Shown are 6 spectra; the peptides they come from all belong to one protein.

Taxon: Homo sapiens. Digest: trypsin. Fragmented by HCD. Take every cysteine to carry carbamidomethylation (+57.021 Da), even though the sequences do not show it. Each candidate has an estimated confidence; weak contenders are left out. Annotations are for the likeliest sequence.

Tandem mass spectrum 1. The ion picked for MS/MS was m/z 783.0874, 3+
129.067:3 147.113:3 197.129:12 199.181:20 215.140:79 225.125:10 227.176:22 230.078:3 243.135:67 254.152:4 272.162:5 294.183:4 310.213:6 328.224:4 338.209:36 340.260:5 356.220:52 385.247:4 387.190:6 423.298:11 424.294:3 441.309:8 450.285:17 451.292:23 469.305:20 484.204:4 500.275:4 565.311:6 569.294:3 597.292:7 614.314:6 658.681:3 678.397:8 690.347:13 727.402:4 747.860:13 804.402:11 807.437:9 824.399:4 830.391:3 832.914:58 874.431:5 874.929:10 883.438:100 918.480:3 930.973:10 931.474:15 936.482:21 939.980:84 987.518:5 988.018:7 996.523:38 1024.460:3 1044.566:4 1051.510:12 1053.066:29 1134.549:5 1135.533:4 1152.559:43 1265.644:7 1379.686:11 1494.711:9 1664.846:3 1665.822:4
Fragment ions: y1 147.113, int(IL-CO) 199.181, a2 215.140, b2-H2O 225.125, int(IL) 227.176, int(DN) 230.078, b2 243.135, int(LTG-H2O) 254.152, int(LTG) 272.162, y2 294.183, a3 328.224, b3-H2O 338.209, int(ILL) 340.260, b3 356.220, int(LLTG) 385.247, int(TGLD) 387.190, a4 441.309, y3 450.285, b4-H2O 451.292, b4 469.305, y4 565.311, y5 678.397, y11²⁺ 690.347, y12²⁺ 747.860, y13²⁺ 804.402, y6 807.437, y14-NH3²⁺ 824.399, y14²⁺ 832.914, y15-H2O²⁺ 874.431, y15-NH3²⁺ 874.929, y15²⁺ 883.438, y7-H2O 918.480, y16-H2O²⁺ 930.973, y16-NH3²⁺ 931.474, y7 936.482, y16²⁺ 939.980, y17-H2O²⁺ 987.518, y17-NH3²⁺ 988.018, y17²⁺ 996.523, y8 1051.510, y18²⁺ 1053.066, y9-H2O 1134.549, y9-NH3 1135.533, y9 1152.559, y10 1265.644, y11 1379.686, y12 1494.711
Assignment: EILLLTGLDNITDEELDRFK
ID confidence: confident

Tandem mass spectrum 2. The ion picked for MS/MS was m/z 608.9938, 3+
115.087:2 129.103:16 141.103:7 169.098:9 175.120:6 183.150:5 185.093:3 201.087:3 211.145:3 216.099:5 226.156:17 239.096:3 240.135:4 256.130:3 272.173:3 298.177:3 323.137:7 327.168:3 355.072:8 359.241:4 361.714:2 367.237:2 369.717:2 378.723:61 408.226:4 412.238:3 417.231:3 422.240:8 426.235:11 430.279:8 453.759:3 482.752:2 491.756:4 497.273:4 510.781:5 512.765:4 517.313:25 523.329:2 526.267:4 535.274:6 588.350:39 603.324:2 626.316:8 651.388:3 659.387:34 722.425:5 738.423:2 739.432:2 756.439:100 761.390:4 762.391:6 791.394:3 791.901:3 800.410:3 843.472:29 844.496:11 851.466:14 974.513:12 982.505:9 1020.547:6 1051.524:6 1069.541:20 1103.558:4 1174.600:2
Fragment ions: int(PA-CO) 141.103, int(PA) 169.098, y1 175.120, int(PL-CO) 183.150, int(SP) 185.093, int(AE) 201.087, int(PL) 211.145, int(SQ) 216.099, b2 226.156, int(PAA) 240.135, int(SPA) 256.130, int(PLS) 298.177, int(SPAA) 327.168, y3 359.241, b7²⁺ 361.714, y8-H2O²⁺ 369.717, y8²⁺ 378.723, b8-H2O²⁺ 417.231, y9²⁺ 422.240, b8²⁺ 426.235, y4 430.279, b9-H2O²⁺ 482.752, b9²⁺ 491.756, int(PLSQA) 497.273, y5 517.313, b5 523.329, b10-H2O²⁺ 526.267, b10²⁺ 535.274, y6 588.350, precursor-NH3³⁺ 603.324, int(PLSQAE) 626.316, b6 651.388, y7 659.387, b7 722.425, y8-H2O 738.423, y8 756.439, y16-NH3²⁺ 791.901, y16²⁺ 800.410, y9 843.472, b8 851.466, y10 974.513, b9 982.505, b10-H2O 1051.524, b10 1069.541, y11 1103.558, y12 1174.600
Assignment: PKPLSQAEMSPAASAAIR
ID confidence: confident

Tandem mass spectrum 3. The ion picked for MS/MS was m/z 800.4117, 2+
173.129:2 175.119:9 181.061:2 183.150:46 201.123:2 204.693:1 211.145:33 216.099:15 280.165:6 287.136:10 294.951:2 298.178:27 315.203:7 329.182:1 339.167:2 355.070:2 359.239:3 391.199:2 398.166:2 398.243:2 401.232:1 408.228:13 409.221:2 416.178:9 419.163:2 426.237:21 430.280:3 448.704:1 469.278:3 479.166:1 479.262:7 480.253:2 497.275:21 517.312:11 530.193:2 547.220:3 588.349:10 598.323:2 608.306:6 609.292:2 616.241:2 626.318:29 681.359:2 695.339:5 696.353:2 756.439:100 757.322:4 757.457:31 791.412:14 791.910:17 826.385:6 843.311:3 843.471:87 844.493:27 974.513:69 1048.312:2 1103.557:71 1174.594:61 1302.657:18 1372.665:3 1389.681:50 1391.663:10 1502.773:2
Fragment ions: int(LS-CO) 173.129, y1 175.119, a2 183.150, int(LS) 201.123, b2 211.145, int(SQ) 216.099, b3-H2O 280.165, int(SQA) 287.136, b3 298.178, int(LSQ) 329.182, y3 359.239, a4 398.243, b4-H2O 408.228, int(SQAE) 416.178, int(AEMS) 419.163, b4 426.237, y4 430.280, a5 469.278, b5-H2O 479.262, b5-NH3 480.253, b5 497.275, y5 517.312, y6 588.349, a6 598.323, b6-H2O 608.306, b6-NH3 609.292, b6 626.318, y8 756.439, precursor-H2O²⁺ 791.412, precursor-H2O²⁺ iso1 791.910, b8-H2O 826.385, y9 843.471, y10 974.513, y11 1103.557, y12 1174.594, y13 1302.657, y14-NH3 1372.665, y14 1389.681, y15 1502.773
Assignment: PLSQAEMSPAASAAIR
ID confidence: confident

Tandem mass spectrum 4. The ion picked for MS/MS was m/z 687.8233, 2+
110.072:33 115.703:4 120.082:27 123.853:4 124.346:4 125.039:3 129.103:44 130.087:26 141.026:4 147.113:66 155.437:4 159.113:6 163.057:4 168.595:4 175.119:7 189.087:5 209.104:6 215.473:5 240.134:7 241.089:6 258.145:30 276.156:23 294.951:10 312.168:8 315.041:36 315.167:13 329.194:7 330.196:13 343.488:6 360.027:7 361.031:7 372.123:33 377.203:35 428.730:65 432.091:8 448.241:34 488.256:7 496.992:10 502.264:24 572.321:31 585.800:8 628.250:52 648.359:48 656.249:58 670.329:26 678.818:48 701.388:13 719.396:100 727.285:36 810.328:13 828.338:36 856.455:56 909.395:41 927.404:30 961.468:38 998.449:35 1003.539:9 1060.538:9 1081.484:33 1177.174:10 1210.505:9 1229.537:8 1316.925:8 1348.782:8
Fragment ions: imm H 110.072, imm F 120.082, y1-H2O 129.103, y1-NH3 130.087, y1 147.113, int(HA) 209.104, y2-H2O 258.145, y2 276.156, b3 372.123, y3 377.203, y8²⁺ 428.730, y4 448.241, y9²⁺ 502.264, y6 648.359, b5 656.249, precursor-H2O²⁺ 678.818, y7-H2O 701.388, y7 719.396, b6 727.285, b7-H2O 810.328, b7 828.338, y8 856.455, b8-H2O 909.395, b8 927.404, b9 998.449, b10-H2O 1081.484, b11-H2O 1210.505
Assignment: (pyro)-QEMFHATVATEK
ID confidence: confident

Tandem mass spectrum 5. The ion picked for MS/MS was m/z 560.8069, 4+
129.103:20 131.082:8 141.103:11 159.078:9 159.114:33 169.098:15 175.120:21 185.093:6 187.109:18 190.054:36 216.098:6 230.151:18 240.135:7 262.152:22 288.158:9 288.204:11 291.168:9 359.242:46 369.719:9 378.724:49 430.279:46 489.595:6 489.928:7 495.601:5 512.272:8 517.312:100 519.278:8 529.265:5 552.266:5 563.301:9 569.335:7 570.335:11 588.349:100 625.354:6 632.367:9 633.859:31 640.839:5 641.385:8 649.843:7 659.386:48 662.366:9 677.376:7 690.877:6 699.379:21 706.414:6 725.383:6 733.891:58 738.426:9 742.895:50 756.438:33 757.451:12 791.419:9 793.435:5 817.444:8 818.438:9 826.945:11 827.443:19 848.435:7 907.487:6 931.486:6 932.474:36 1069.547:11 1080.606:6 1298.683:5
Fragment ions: int(AS-CO) 131.082, int(AS) 159.078, a2 159.114, b2-H2O 169.098, y1 175.120, int(SP) 185.093, b2 187.109, int(SQ) 216.098, int(TK) 230.151, int(PAA) 240.135, b3 288.158, y2 288.204, y3 359.242, y8-H2O²⁺ 369.719, y8²⁺ 378.724, y4 430.279, b14³⁺ 495.601, y5 517.312, b11²⁺ 569.335, y6-H2O 570.335, y6 588.349, b12²⁺ 633.859, y7 659.386, b13²⁺ 699.379, b14-H2O²⁺ 733.891, y8-H2O 738.426, b14²⁺ 742.895, y8 756.438, b15²⁺ 791.419, b16²⁺ 826.945, b16²⁺ iso1 827.443
Assignment: SVTKPKPLSQAEMSPAASAAIR
ID confidence: confident

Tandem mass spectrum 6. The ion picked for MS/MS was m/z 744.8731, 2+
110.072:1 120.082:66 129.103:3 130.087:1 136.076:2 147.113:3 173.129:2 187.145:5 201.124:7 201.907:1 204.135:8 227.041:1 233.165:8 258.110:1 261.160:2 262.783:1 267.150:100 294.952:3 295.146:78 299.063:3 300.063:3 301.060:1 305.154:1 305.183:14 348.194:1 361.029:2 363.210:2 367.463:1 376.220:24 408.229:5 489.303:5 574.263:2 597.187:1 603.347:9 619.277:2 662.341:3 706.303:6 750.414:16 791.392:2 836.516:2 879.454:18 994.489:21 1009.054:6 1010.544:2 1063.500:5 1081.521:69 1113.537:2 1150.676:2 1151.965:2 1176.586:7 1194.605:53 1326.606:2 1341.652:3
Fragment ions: imm F 120.082, y1-H2O 129.103, y1-NH3 130.087, y1 147.113, int(LS-CO) 173.129, int(LS) 201.124, y2 204.135, int(FL-CO) 233.165, int(FL) 261.160, a2 267.150, b2 295.146, y3 305.183, int(FLS) 348.194, y4 376.220, b3 408.229, y5 489.303, y6 603.347, y12-H2O²⁺ 662.341, y7 750.414, y8 879.454, y9 994.489, y10-H2O 1063.500, y10 1081.521, b9 1113.537, y11-H2O 1176.586, y11 1194.605
Assignment: FFLSDEFNIATGK
ID confidence: confident

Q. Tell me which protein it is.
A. Interferon-inducible protein AIM2 (AIM2, O14862).

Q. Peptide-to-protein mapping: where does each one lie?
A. EILLLTGLDNITDEELDRFK (7-26), FFLSDEFNIATGK (27-39), SVTKPKPLSQAEMSPAASAAIR (94-115), PKPLSQAEMSPAASAAIR (98-115), PLSQAEMSPAASAAIR (100-115), QEMFHATVATEK (174-185).

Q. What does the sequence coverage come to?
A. Covered residues: 67/343 (20%).